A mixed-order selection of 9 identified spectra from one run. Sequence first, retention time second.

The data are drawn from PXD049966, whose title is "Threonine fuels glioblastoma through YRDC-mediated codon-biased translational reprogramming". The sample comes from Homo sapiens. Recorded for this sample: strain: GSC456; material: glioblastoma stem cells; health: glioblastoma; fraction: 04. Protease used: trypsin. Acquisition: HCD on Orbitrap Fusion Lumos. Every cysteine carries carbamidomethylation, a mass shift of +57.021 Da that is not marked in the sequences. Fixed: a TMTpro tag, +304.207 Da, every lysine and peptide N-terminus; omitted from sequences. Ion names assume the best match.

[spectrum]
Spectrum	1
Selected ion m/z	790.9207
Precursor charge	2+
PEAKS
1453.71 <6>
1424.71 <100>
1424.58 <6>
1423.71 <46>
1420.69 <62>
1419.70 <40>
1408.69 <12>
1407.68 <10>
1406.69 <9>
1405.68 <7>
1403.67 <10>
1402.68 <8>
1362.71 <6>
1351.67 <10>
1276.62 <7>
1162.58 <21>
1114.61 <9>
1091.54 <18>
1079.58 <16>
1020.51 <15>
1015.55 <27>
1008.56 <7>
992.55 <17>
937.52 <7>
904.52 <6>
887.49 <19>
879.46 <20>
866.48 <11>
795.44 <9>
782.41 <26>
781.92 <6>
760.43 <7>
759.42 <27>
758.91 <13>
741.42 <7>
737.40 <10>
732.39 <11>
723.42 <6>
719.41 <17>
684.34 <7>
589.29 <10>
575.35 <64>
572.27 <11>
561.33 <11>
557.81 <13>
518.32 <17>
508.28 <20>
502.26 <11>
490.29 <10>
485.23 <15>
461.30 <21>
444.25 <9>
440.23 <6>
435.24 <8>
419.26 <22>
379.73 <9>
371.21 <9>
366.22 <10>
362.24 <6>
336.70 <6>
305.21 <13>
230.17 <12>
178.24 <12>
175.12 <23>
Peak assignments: {"y1 +R": 175.12, "y4 +PTE": 502.26, "y5 +S": 589.29, "y9": 1020.51, "y10 +A": 1091.54, "y11 +A": 1162.58, "b1 +N": 419.26, "b2 +A": 490.29, "b3 +A": 561.33, "b5 +GN": 732.39, "b6 +F": 879.46, "b7 +I": 992.55, "b8 +S": 1079.58, "y4-NH3": 485.23, "y5-NH3": 572.27, "p-H2O 2+": 781.92, "p-NH3 2+": 782.41, "whole tag": 305.21}
Call: NAAGNFISPTER
Probability: 99%
Not ruled out: none in contention
Eluted at 58.5 min

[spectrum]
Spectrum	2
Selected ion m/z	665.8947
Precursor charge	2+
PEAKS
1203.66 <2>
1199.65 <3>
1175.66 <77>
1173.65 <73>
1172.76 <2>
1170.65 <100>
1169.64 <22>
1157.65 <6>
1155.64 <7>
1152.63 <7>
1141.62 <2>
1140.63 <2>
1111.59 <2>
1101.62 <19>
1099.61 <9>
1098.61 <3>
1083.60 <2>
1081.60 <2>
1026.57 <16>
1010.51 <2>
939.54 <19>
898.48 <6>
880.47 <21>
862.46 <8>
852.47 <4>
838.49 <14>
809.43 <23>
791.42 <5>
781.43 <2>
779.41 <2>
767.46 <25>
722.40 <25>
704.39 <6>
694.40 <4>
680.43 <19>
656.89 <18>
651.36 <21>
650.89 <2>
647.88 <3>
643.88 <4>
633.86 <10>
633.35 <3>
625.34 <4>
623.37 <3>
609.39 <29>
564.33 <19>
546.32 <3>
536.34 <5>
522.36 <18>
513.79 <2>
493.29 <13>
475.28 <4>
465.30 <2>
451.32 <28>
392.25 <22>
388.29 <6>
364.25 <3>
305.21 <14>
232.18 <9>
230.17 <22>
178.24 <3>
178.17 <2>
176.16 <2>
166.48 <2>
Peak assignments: {"y1 +K": 451.32, "y2 +A": 522.36, "y3 +S": 609.39, "y4 +A": 680.43, "y5 +S": 767.46, "y6 +A": 838.49, "y7 +T": 939.54, "b1 +S": 392.25, "b2 +T": 493.29, "b3 +A": 564.33, "b4 +S": 651.36, "b5 +A": 722.40, "b6 +S": 809.43, "b7 +A": 880.47, "b2-H2O": 475.28, "b3-H2O": 546.32, "b4-H2O": 633.35, "b5-H2O": 704.39, "b6-H2O": 791.42, "b7-H2O": 862.46, "a1": 364.25, "a2": 465.30, "a3": 536.34, "a4": 623.37, "a5": 694.40, "a6": 781.43, "a7": 852.47, "p-H2O 2+": 656.89, "whole tag": 305.21}
Call: STASASAK
Probability: 99%
Not ruled out: none in contention
Eluted at 31.4 min

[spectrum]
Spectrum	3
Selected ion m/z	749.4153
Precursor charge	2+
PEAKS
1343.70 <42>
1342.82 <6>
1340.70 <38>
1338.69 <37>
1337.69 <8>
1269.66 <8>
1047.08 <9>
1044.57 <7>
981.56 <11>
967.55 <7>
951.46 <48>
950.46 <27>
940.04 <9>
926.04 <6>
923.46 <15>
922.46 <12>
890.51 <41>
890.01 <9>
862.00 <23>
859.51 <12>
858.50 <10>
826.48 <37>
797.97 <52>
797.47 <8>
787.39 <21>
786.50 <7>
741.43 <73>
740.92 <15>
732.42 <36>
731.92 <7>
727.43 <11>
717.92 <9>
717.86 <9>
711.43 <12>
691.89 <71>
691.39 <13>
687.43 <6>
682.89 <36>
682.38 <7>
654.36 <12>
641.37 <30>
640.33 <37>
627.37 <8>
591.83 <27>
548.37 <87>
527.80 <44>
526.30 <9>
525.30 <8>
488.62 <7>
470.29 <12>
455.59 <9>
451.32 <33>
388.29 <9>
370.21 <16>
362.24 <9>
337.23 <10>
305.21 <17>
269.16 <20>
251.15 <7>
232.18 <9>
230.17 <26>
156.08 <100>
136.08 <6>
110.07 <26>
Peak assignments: {"y1 +K": 451.32, "y2 +P": 548.37, "y3 +Y": 711.43, "y4 +F": 858.50, "b1 +G": 362.24, "b2 +Y": 525.30, "b3 +D": 640.33, "b4 +F": 787.39, "b5 +Y": 950.46, "a5": 922.46, "immonium Y": 136.08, "whole tag": 305.21}
Call: GYDFYPK
Probability: 99%
Not ruled out: none in contention
Eluted at 78.8 min

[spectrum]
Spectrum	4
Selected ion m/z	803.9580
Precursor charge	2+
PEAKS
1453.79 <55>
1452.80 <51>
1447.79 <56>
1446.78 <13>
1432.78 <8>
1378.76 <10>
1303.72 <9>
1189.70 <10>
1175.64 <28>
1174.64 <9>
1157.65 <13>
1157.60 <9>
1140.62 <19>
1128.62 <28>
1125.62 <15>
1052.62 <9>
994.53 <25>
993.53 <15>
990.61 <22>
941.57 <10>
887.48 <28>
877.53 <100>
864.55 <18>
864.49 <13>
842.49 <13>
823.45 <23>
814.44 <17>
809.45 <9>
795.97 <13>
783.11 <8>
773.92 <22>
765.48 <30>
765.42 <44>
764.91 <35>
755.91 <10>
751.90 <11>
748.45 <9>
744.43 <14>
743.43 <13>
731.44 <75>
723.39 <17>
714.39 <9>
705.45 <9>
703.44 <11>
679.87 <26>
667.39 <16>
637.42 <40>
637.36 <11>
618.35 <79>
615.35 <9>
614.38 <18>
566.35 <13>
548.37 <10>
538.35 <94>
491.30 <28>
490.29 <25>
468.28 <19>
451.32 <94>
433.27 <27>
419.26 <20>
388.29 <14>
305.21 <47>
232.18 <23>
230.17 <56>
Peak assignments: {"y1 +K": 451.32, "y2 +Y": 614.38, "y3 +E": 743.43, "y4 +V": 842.49, "y7 +GFQ": 1174.64, "b1 +Q": 433.27, "b2 +G": 490.29, "b3 +F": 637.36, "b4 +Q": 765.42, "b5 +V": 864.49, "b6 +E": 993.53, "whole tag": 305.21}
Call: QGFQVEYK
Probability: 99%
Not ruled out: none in contention
Eluted at 71.6 min

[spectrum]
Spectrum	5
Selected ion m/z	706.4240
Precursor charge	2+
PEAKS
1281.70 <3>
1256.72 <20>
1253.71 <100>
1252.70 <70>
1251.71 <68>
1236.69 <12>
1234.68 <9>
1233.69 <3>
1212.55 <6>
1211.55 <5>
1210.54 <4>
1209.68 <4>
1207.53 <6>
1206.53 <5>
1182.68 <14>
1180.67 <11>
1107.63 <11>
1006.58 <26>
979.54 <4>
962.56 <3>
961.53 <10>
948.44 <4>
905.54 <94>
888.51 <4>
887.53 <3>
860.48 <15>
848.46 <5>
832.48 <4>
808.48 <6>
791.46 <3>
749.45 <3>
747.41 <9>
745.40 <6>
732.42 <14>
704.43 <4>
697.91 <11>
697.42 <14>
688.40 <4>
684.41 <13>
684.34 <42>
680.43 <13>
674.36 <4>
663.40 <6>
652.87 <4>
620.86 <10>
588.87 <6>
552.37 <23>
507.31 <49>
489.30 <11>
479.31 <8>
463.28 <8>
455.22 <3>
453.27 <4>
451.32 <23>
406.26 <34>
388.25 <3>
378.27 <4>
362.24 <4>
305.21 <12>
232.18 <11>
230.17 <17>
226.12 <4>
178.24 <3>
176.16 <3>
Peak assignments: {"y1 +K": 451.32, "y2 +T": 552.37, "y3 +Q": 680.43, "y4 +Q": 808.48, "y5 +P": 905.54, "y5 2+": 453.27, "y6 +T": 1006.58, "b1 +T": 406.26, "b2 +T": 507.31, "b4 +PQ": 732.42, "b5 +Q": 860.48, "b6 +T": 961.53, "y3-NH3": 663.40, "y4-NH3": 791.46, "y5-H2O": 887.53, "y5-NH3": 888.51, "b2-H2O": 489.30, "a1": 378.27, "a2": 479.31, "a4": 704.43, "a5": 832.48, "p-H2O 2+": 697.42, "p-NH3 2+": 697.91, "PQ internal": 226.12, "TPQQ internal": 455.22, "whole tag": 305.21}
Call: TTPQQTK
Probability: 99%
Not ruled out: none in contention
Eluted at 33.8 min

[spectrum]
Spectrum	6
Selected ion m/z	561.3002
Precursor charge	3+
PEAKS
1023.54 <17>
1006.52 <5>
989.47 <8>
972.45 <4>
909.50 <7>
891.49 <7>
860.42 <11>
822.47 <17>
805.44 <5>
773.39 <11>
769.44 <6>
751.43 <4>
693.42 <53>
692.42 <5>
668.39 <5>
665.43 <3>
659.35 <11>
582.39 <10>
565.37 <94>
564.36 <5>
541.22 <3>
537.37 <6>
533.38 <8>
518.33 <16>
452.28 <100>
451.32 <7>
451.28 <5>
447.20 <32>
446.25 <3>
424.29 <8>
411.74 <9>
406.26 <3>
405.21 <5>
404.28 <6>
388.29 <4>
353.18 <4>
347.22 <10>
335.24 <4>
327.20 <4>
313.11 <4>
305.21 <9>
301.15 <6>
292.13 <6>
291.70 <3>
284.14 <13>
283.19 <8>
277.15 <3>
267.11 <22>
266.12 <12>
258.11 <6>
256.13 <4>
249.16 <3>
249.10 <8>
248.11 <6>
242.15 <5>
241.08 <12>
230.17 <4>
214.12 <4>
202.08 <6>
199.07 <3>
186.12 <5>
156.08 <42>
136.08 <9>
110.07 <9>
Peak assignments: {"y1 +H": 156.08, "y2 +Q": 284.14, "y3 +Y": 447.20, "y5 +VL": 659.35, "y6 +N": 773.39, "y7 +S": 860.42, "y8 +E": 989.47, "b1 +F": 452.28, "b2 +L": 565.37, "b3 +Q": 693.42, "b4 +E": 822.47, "b5 +S": 909.50, "b6 +N": 1023.54, "y2-H2O": 266.12, "y2-NH3": 267.11, "y8-NH3": 972.45, "b4-NH3": 805.44, "b5-H2O": 891.49, "b6-NH3": 1006.52, "a1": 424.29, "a2": 537.37, "a3": 665.43, "NV-CO internal": 186.12, "SN internal": 202.08, "NV internal": 214.12, "LQ internal": 242.15, "LY-CO internal": 249.16, "QE internal": 258.11, "LY internal": 277.15, "YQ internal": 292.13, "SNV internal": 301.15, "NVL internal": 327.20, "LYQ internal": 405.21, "immonium H": 110.07, "immonium Y": 136.08, "whole tag": 305.21}
Call: FLQESNVLYQH
Probability: 99%
Not ruled out: none in contention
Eluted at 92.7 min

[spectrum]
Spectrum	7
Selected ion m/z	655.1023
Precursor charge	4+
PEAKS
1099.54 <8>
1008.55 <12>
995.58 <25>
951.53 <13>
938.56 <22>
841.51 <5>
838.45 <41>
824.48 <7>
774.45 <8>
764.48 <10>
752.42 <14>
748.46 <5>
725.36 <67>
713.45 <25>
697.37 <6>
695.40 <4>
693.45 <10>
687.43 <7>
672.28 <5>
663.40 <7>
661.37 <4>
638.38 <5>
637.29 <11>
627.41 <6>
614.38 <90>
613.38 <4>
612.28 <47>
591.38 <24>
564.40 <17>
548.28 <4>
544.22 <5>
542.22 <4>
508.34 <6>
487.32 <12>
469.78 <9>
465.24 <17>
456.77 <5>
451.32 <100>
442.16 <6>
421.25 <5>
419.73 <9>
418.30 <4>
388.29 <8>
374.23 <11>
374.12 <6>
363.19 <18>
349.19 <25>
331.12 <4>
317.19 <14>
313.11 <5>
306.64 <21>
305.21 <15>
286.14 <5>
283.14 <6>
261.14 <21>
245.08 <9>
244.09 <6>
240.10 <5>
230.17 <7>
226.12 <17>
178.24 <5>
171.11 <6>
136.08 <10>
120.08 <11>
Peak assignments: {"y1 +K": 451.32, "y2 +Y": 614.38, "y3 +V": 713.45, "y4 +Q": 841.51, "y4 2+": 421.25, "y5 +P": 938.56, "y5 2+": 469.78, "y6 +G": 995.58, "b1 +C": 465.24, "b2 +M[Oxidation]": 612.28, "b3 +I": 725.36, "b4 +L": 838.45, "b5 +I": 951.53, "b6 +G": 1008.55, "y4-NH3": 824.48, "b2-CH4SO": 548.28, "b3-CH4SO": 661.37, "b4-CH4SO": 774.45, "a3": 697.37, "IG internal": 171.11, "PQ internal": 226.12, "DE internal": 245.08, "QGP internal": 283.14, "GID internal": 286.14, "DEE internal": 374.12, "immonium Y": 136.08, "whole tag": 305.21}
Call: CM[Oxidation]ILIGIDEEQGPQVYK
Probability: 99%
Not ruled out: none in contention
Eluted at 104.9 min

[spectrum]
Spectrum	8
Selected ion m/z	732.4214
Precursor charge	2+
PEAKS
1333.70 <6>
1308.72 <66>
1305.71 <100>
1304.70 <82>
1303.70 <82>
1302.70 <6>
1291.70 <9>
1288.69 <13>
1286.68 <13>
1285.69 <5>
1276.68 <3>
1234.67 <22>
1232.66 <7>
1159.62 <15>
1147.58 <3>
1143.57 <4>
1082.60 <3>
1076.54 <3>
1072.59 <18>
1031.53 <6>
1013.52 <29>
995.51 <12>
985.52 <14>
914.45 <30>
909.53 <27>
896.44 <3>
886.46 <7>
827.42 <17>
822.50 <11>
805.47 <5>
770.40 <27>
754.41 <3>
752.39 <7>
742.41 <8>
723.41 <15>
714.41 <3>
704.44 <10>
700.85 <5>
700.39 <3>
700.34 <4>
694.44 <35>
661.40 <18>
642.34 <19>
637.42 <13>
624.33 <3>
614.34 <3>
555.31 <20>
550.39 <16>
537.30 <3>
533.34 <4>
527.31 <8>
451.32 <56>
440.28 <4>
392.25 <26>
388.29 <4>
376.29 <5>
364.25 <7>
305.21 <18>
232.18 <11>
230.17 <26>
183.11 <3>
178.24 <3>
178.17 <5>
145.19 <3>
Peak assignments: {"y1 +K": 451.32, "y2 +V": 550.39, "y3 +S": 637.42, "y4 +G": 694.44, "y5 +Q": 822.50, "y6 +S": 909.53, "y7 +Y": 1072.59, "b1 +S": 392.25, "b2 +Y": 555.31, "b3 +S": 642.34, "b4 +Q": 770.40, "b5 +G": 827.42, "b6 +S": 914.45, "b7 +V": 1013.52, "y5-NH3": 805.47, "b2-H2O": 537.30, "b3-H2O": 624.33, "b4-H2O": 752.39, "b6-H2O": 896.44, "b7-H2O": 995.51, "a1": 364.25, "a2": 527.31, "a3": 614.34, "a4": 742.41, "a6": 886.46, "a7": 985.52, "p-H2O 2+": 723.41, "whole tag": 305.21}
Call: SYSQGSVK
Probability: 99%
Not ruled out: none in contention
Eluted at 43.9 min

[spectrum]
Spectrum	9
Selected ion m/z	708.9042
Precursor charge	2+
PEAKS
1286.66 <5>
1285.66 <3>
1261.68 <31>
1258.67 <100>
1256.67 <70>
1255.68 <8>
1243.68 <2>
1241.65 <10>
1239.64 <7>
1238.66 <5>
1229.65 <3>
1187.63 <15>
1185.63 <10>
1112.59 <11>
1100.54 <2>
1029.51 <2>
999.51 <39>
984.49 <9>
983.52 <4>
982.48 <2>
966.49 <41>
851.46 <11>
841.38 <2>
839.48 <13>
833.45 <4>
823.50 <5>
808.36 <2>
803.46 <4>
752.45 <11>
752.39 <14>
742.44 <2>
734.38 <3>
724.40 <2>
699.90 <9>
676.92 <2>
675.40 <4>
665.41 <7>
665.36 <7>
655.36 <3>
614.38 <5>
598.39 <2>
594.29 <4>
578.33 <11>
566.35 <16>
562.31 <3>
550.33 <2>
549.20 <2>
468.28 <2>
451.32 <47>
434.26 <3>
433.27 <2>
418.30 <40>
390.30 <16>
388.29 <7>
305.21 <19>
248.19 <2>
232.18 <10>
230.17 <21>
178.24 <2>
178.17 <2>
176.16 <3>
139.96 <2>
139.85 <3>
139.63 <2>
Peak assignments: {"y1 +K": 451.32, "y2 +D": 566.35, "y3 +V": 665.41, "y4 +S": 752.45, "y5 +S": 839.48, "y6 +C": 999.51, "b1 +I": 418.30, "b2 +C": 578.33, "b3 +S": 665.36, "b4 +S": 752.39, "b5 +V": 851.46, "b6 +D": 966.49, "y6-NH3": 982.48, "b4-H2O": 734.38, "b5-H2O": 833.45, "a1": 390.30, "a2": 550.33, "a4": 724.40, "p-H2O 2+": 699.90, "whole tag": 305.21}
Call: ICSSVDK
Probability: 99%
Not ruled out: none in contention
Eluted at 55.7 min